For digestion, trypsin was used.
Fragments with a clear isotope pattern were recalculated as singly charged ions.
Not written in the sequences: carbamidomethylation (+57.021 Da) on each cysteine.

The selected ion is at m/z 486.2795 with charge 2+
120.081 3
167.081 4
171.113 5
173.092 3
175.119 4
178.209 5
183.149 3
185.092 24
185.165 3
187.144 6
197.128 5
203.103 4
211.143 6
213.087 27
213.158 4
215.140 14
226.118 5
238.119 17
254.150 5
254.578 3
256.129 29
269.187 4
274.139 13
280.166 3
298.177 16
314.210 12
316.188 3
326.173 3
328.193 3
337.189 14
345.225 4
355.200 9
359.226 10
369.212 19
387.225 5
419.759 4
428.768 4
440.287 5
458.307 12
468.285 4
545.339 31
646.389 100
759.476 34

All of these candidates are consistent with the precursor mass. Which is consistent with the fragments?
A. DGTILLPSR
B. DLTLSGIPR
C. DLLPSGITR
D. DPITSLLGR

(D)

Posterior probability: 99%
What each peak is: 171.113 (int LG), 175.119 (y1), 183.149 (int PI-CO), 185.092 (a2), 187.144 (int IT-CO), 197.128 (int IT-H2O), 211.143 (int PI), 213.087 (b2), 215.140 (int IT), 298.177 (a3), 314.210 (int SLL), 326.173 (b3), 328.193 (y3-NH3), 345.225 (y3), 419.759 (y8-H2O++), 428.768 (y8++), 458.307 (y4), 545.339 (y5), 646.389 (y6), 759.476 (y7)